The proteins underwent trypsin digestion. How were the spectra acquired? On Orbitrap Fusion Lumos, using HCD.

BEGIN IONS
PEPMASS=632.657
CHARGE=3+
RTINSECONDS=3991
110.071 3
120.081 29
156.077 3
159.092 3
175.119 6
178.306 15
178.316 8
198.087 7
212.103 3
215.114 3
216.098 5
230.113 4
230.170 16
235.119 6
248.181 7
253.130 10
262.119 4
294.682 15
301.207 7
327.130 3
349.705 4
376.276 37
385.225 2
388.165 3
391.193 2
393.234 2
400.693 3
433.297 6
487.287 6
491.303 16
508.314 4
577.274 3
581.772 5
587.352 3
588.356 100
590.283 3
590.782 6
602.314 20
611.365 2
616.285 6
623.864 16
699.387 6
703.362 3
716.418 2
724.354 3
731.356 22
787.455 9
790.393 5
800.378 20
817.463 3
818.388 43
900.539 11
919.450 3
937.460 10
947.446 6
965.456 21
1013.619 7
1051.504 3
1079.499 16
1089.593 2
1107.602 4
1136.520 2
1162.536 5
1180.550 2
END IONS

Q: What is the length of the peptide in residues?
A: Peptide length = 12 residues.

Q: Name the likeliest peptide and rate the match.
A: [TMT6plex]-AWDESFNTQPDK[TMT6plex]
Match probability: 0.99

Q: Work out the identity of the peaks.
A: 120.081 is immonium F, 159.092 is immonium W, 198.087 is NT-H2O internal, 212.103 is TQ-H2O internal, 216.098 is NT internal, 230.113 is TQ internal, 230.170 is tag ion, 262.119 is FN internal, 294.682 is y3++, 301.207 is b1+, 349.705 is y4-H2O++, 376.276 is y1+, 487.287 is b2+, 491.303 is y2+, 588.356 is y3+, 602.314 is b3+, 699.387 is y4-NH3+, 703.362 is a4+, 716.418 is y4+, 731.356 is b4+, 790.393 is a5+, 800.378 is b5-H2O+, 817.463 is y5+, 818.388 is b5+, 937.460 is a6+, 947.446 is b6-H2O+, 965.456 is b6+, 1051.504 is a7+, 1079.499 is b7+, 1162.536 is b8-H2O+, 1180.550 is b8+

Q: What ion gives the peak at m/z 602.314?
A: The ion b3+ accounts for m/z 602.314: the first 3 residues (AWD), charge 1+.

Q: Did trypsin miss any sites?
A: It has none.